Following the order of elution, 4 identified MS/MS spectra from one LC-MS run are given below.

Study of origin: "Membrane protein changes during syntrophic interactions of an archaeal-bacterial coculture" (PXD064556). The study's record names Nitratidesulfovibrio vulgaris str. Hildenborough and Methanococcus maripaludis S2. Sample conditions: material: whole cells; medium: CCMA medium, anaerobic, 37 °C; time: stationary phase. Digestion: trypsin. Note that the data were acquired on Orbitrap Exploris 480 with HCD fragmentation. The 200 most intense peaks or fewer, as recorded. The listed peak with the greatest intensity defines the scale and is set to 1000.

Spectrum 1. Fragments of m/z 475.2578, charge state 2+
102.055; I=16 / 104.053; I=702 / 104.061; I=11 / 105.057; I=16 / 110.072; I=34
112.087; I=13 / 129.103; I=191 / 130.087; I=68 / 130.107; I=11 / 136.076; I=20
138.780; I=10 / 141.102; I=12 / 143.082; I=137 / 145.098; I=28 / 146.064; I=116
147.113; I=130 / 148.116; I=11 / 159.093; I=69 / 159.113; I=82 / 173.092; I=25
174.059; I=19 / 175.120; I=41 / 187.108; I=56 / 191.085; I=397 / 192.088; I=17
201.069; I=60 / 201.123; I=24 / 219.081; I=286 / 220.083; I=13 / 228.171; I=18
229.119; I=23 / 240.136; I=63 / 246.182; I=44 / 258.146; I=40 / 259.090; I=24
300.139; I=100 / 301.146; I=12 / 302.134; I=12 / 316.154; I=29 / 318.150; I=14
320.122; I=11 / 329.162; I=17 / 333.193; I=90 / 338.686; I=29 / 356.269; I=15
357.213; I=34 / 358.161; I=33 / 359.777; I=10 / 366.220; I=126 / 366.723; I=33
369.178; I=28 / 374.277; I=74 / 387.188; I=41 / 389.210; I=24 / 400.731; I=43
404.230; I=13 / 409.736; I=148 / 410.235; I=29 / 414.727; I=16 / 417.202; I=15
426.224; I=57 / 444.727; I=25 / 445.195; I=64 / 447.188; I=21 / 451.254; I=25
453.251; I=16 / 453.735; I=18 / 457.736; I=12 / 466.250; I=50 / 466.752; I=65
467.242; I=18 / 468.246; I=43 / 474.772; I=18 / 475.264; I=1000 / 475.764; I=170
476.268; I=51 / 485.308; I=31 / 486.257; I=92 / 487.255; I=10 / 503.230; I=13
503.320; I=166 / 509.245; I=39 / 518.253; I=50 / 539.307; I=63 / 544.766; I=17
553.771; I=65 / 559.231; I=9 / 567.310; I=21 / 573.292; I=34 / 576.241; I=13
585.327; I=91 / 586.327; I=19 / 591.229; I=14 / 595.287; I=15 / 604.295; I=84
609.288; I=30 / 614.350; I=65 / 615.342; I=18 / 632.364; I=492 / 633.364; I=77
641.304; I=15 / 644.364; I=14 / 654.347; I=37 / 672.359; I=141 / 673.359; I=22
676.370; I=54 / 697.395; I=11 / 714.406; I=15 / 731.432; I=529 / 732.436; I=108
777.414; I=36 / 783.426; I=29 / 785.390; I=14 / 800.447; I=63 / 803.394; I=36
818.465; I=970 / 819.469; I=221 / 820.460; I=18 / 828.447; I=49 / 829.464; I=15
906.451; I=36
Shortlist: {"MSVEEKVK": 0.99}
Precursor error: +6.3 ppm
Explained intensity: 64%
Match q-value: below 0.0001
Precursor neutral mass: 948.501 Da
Marked peaks:
mz,ion
818.47,y7
104.05,immonium M
731.43,y6
632.36,y5
191.09,a2
219.08,b2
819.47,y7 isotope
129.10,y1-H2O
503.32,y4
409.74,y7^2+
147.11,y1
366.22,y6^2+
732.44,y6 isotope
300.14,b3-H2O
486.26,int. VEEK
159.11,int. SV-CO
633.36,y5 isotope
374.28,y3
130.09,y1-NH3
614.35,y5-H2O
445.20,int. SVEE
800.45,y7-H2O
240.14,int. EK-H2O
201.07,b2-H2O
187.11,int. SV
466.25,precursor-H2O^2+
246.18,y2
400.73,y7-H2O^2+
387.19,int. EEK
258.15,int. EK
803.39,b7
357.21,y6-H2O^2+
366.72,y6^2+ isotope
358.16,int. VEE
485.31,y4-H2O
316.15,int. SVE
410.24,y7^2+ isotope
369.18,int. EEK-H2O
201.12,int. VE-CO
229.12,int. VE
447.19,b4
228.17,y2-H2O
615.34,y5-NH3
192.09,a2 isotope
105.06,immonium M isotope
102.06,immonium E
356.27,y3-H2O
714.41,y6-NH3
318.15,b3
785.39,b7-H2O
576.24,b5
220.08,b2 isotope
148.12,y1 isotope
130.11,y1-H2O isotope
Probably co-isolated: SMTAEETHLNHR [z=3] - y1 175.12, y3 426.22, y4 539.31, y5 676.37, y6 777.41, y7 906.45

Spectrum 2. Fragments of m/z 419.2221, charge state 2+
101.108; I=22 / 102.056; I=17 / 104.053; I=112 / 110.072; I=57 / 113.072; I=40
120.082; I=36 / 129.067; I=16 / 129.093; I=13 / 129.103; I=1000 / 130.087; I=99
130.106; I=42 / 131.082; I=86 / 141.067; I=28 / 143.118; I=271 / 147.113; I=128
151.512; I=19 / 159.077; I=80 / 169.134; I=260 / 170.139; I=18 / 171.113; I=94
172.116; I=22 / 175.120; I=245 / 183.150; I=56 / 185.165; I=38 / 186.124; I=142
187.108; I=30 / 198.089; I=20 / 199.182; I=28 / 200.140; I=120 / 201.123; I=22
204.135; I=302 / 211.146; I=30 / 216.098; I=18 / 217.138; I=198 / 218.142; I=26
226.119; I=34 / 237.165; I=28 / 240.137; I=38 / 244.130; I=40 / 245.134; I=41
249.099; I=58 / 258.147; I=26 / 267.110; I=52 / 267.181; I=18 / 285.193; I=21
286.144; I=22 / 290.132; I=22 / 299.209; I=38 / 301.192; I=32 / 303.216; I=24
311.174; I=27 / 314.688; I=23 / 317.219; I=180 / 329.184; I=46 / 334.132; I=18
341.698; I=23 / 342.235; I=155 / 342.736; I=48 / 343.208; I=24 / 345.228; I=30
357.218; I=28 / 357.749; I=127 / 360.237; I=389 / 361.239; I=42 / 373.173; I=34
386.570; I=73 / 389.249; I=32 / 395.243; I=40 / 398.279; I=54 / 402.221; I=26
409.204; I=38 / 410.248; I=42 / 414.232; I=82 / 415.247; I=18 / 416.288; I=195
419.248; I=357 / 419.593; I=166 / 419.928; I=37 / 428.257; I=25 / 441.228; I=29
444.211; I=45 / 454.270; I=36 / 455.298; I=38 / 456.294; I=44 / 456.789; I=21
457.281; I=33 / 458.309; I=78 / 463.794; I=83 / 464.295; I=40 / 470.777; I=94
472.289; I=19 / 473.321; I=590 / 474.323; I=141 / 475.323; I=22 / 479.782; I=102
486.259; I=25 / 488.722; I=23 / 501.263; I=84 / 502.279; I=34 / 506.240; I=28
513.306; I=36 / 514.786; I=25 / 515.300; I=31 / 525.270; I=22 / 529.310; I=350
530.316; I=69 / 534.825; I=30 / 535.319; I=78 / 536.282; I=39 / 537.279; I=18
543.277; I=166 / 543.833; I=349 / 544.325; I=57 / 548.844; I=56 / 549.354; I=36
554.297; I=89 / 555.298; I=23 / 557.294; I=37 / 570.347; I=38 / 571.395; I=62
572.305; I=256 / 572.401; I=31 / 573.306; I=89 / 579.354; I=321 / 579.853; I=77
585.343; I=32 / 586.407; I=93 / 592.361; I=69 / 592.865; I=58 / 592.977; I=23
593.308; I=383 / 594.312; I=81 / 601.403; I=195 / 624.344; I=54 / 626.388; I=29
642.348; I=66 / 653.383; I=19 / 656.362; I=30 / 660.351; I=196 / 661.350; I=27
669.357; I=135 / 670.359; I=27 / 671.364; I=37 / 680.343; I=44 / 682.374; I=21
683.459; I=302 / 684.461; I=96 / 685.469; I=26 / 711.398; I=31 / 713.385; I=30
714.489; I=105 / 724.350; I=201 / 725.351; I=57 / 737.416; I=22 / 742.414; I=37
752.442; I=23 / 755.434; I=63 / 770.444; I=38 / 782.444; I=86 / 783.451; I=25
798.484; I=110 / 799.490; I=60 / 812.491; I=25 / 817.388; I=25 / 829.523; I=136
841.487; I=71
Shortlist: {"LMGM(ox)TIR": 0.90}
Precursor error: +5.7 ppm
Explained intensity: 15%
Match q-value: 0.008
Precursor neutral mass: 836.430 Da
Marked peaks:
mz,ion
593.31,y5
529.31,y5-CH4SO
175.12,y1
724.35,y6
217.14,a2
660.35,y6-CH4SO
104.05,immonium M
594.31,y5 isotope
530.32,y5-CH4SO isotope
725.35,y6 isotope
245.13,b2
536.28,y4
389.25,y3
661.35,y6-CH4SO isotope
218.14,a2 isotope
472.29,y4-CH4SO

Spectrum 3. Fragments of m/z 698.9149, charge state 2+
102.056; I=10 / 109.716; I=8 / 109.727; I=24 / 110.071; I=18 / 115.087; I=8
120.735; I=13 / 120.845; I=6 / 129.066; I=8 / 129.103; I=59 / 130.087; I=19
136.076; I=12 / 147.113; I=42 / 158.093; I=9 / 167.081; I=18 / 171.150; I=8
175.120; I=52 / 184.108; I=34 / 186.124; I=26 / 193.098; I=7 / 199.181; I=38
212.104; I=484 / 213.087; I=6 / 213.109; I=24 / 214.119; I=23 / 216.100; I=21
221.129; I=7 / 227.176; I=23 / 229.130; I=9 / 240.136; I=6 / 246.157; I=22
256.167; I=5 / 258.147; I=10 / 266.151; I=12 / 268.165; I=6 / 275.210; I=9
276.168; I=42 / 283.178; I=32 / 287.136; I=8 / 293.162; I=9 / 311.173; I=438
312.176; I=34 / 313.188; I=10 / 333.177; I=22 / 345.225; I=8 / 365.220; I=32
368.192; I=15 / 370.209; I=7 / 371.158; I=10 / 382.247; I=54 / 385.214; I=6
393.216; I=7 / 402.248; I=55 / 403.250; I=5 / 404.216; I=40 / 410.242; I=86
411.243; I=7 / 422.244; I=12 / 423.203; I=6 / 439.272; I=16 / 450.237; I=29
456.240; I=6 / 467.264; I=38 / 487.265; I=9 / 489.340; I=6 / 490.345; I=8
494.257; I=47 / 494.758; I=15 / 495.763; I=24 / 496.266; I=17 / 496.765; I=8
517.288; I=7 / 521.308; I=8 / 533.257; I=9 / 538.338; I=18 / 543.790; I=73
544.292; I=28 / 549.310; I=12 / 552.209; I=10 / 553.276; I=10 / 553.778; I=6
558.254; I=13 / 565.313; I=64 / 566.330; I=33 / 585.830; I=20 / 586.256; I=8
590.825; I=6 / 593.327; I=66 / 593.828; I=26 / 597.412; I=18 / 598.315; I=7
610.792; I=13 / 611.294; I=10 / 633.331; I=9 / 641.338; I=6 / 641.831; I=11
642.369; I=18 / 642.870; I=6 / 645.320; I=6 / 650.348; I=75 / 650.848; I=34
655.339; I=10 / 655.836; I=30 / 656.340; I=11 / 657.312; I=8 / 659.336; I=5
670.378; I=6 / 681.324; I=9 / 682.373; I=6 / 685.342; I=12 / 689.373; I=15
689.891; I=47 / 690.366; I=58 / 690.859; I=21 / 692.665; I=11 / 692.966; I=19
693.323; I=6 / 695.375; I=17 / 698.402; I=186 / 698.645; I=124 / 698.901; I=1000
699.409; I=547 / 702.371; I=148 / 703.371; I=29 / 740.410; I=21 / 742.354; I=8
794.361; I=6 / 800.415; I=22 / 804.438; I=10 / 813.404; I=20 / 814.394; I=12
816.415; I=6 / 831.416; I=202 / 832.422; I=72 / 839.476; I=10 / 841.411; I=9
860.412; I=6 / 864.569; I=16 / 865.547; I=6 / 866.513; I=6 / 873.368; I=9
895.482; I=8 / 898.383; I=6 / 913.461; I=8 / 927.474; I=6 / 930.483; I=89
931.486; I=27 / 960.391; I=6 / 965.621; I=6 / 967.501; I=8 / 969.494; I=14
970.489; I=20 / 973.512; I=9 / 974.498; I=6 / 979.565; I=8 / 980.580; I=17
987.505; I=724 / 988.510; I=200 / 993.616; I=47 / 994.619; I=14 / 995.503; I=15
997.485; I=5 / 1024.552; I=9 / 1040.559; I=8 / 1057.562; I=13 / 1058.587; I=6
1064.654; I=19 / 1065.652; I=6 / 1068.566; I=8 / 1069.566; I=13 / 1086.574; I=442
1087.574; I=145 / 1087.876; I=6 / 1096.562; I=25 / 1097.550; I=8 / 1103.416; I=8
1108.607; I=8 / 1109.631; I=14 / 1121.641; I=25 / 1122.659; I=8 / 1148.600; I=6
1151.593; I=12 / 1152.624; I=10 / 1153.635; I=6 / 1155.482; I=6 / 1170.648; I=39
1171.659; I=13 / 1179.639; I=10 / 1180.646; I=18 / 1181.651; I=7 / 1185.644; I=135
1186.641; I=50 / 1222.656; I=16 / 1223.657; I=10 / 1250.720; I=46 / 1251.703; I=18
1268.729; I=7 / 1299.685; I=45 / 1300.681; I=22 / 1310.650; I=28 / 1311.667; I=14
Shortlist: {"IILTRPAVEAGEK": 0.90}
Precursor error: +4.8 ppm
Explained intensity: 7%
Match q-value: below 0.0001
Precursor neutral mass: 1395.815 Da
Marked peaks:
mz,ion
129.10,y1-H2O
993.62,b9
1250.72,b12
147.11,y1
404.22,y4
1170.65,y11
199.18,a2
227.18,b2
333.18,y3
800.42,y8
585.83,y11^2+
1064.65,b10
130.09,y1-NH3
642.37,y12^2+
597.41,b5
864.57,b8
994.62,b9 isotope
1057.56,y10
1171.66,y11 isotope
685.34,y7-H2O
258.15,y2-H2O
1152.62,y11-H2O
102.06,immonium E
533.26,y5
1040.56,y10-NH3
642.87,y12^2+ isotope
1153.64,y11-H2O isotope
965.62,a9
1065.65,b10 isotope

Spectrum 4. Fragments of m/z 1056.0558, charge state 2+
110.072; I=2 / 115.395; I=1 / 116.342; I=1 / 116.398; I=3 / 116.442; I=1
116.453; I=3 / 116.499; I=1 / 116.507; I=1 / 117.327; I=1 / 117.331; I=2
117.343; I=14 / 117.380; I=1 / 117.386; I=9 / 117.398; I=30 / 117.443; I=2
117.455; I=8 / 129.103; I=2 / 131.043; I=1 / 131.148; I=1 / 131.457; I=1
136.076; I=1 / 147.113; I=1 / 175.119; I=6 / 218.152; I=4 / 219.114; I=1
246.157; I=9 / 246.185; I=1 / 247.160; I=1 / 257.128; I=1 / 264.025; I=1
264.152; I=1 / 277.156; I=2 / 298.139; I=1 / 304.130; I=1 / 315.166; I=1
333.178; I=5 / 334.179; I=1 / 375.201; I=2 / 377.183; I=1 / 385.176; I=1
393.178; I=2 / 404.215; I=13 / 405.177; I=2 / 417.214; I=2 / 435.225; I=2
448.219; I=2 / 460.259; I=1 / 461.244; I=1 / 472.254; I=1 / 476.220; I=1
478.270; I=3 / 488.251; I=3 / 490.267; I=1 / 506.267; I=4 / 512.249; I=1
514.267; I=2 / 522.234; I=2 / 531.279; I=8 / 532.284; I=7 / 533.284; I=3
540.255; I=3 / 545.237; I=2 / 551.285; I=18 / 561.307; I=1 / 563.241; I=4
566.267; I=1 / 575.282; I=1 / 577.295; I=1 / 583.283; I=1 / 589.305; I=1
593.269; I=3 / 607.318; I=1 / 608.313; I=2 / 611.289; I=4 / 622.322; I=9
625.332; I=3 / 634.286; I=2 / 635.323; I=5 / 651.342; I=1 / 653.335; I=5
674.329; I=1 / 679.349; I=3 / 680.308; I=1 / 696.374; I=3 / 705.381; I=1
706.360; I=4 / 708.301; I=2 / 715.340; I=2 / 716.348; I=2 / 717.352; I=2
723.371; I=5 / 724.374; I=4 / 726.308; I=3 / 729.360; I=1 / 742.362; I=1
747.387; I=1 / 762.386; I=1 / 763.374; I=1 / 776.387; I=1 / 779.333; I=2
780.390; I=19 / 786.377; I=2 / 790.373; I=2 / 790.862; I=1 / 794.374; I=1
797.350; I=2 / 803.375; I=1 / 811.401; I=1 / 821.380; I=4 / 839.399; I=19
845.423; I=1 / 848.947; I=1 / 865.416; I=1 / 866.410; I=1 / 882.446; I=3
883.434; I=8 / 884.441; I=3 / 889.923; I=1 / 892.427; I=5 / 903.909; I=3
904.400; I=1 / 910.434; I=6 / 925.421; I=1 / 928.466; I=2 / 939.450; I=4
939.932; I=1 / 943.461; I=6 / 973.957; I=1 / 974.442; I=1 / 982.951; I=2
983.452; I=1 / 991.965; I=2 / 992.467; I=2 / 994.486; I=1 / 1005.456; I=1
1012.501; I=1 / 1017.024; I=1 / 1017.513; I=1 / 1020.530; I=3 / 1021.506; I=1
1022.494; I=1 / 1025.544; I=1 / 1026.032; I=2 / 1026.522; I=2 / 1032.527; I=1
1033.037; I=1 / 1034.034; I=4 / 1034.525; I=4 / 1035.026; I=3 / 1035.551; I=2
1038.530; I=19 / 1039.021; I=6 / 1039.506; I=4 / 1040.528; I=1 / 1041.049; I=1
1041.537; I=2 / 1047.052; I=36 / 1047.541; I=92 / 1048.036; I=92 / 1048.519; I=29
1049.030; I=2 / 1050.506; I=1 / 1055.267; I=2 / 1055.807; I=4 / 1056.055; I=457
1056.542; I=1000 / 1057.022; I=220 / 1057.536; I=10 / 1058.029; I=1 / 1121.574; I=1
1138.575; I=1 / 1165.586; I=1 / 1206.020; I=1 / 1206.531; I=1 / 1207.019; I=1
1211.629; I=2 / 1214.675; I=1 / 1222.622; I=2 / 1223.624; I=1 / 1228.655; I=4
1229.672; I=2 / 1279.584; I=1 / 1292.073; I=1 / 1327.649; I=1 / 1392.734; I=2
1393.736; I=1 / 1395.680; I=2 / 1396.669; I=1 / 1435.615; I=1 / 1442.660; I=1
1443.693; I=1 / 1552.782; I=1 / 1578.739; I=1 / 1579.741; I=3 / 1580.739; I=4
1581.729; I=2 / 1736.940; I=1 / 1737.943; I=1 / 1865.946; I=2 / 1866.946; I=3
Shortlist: {"QQASSSLGLTVRPPNAEEAR": 0.90}
Precursor error: +9.6 ppm
Explained intensity: 30%
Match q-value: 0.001
Precursor neutral mass: 2110.097 Da
Marked peaks:
mz,ion
1056.06,precursor^2+
1048.04,precursor-NH3^2+ isotope
1047.54,precursor-NH3^2+
1047.05,precursor-H2O^2+
246.16,y2
883.43,y8
175.12,y1
884.44,y8 isotope
1866.95,b18 isotope
696.37,y13-H2O^2+
375.20,y3
1222.62,y11-NH3
786.38,y7
1392.73,y13-NH3
1865.95,b18
1223.62,y11-NH3 isotope
866.41,y8-NH3
1393.74,y13-NH3 isotope
865.42,y8-H2O
1121.57,y10-NH3
575.28,y5
705.38,y13^2+
247.16,y2 isotope
257.13,b2